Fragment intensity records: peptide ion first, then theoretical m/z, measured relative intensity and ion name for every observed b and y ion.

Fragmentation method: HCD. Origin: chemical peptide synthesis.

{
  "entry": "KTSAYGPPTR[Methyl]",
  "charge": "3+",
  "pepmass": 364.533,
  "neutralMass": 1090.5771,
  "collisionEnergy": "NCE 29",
  "mz": [189.135, 194.121, 242.648, 290.182, 387.235, 388.219, 484.288, 541.309, 551.282, 608.304],
  "intensity": [190, 20, 170, 40, 999, 250, 180, 160, 30, 150],
  "assignment": ["y1", "y3 2+", "y4 2+", "y2", "y3", "b4", "y4", "y5", "b5", "b6"]
}

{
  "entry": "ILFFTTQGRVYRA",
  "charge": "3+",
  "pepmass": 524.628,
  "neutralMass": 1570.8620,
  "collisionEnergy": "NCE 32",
  "mz": [227.175, 526.286, 599.820, 673.354, 729.896, 849.469],
  "intensity": [130, 180, 290, 999, 230, 10],
  "assignment": ["b2", "y9 2+", "y10 2+", "y11 2+", "y12 2+", "y7"]
}

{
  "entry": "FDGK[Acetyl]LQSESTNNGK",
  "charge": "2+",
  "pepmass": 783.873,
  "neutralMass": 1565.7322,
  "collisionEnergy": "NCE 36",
  "mz": [147.113, 204.134, 263.103, 318.177, 320.124, 432.220, 490.230, 533.268, 620.300, 749.342, 836.374, 964.433, 1077.517],
  "intensity": [60, 300, 539, 430, 50, 569, 420, 340, 609, 330, 999, 470, 559],
  "assignment": ["y1", "y2", "b2", "y3", "b3", "y4", "b4", "y5", "y6", "y7", "y8", "y9", "y10"]
}

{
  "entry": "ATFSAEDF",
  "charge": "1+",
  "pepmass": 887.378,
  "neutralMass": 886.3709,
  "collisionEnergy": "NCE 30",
  "mz": [166.086, 173.092, 281.113, 320.160, 407.193, 410.156, 478.230, 568.225, 607.272],
  "intensity": [716, 999, 932, 200, 866, 233, 400, 266, 216],
  "assignment": ["y1", "b2", "y2", "b3", "b4", "y3", "b5", "y5", "b6"]
}

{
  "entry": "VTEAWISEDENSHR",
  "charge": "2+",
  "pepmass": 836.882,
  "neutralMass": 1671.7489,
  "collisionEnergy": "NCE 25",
  "mz": [175.119, 201.123, 330.166, 401.203, 587.282, 636.784, 642.295, 672.302, 700.366, 736.824, 757.322, 787.348, 886.365, 973.397, 1086.481, 1272.560],
  "intensity": [40, 60, 60, 200, 280, 160, 50, 210, 190, 190, 150, 130, 150, 999, 609, 240],
  "assignment": ["y1", "b2", "b3", "b4", "b5", "y10 2+", "y5", "y11 2+", "b6", "y12 2+", "y6", "y13 2+", "y7", "y8", "y9", "y10"]
}

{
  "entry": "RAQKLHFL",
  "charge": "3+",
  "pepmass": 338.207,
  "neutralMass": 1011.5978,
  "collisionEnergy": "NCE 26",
  "mz": [132.102, 178.606, 228.146, 279.170, 356.204, 367.725, 416.229, 441.259, 484.299, 529.313, 597.383, 657.408],
  "intensity": [240, 30, 200, 130, 130, 999, 110, 210, 70, 90, 50, 50],
  "assignment": ["y1", "b3 2+", "b2", "y2", "b3", "b6 2+", "y3", "b7 2+", "b4", "y4", "b5", "y5"]
}

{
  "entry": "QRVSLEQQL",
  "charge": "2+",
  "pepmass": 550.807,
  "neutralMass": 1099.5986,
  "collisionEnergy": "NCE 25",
  "mz": [132.102, 260.160, 285.167, 357.201, 384.235, 388.219, 421.230, 471.267, 485.259, 517.262, 584.352, 630.346, 713.394, 717.378, 816.446, 841.453, 969.511],
  "intensity": [90, 330, 120, 150, 90, 100, 539, 210, 809, 40, 490, 30, 979, 20, 40, 999, 180],
  "assignment": ["y1", "y2", "b2", "b6 2+", "b3", "y3", "b7 2+", "b4", "b8 2+", "y4", "b5", "y5", "b6", "y6", "y7", "b7", "b8"]
}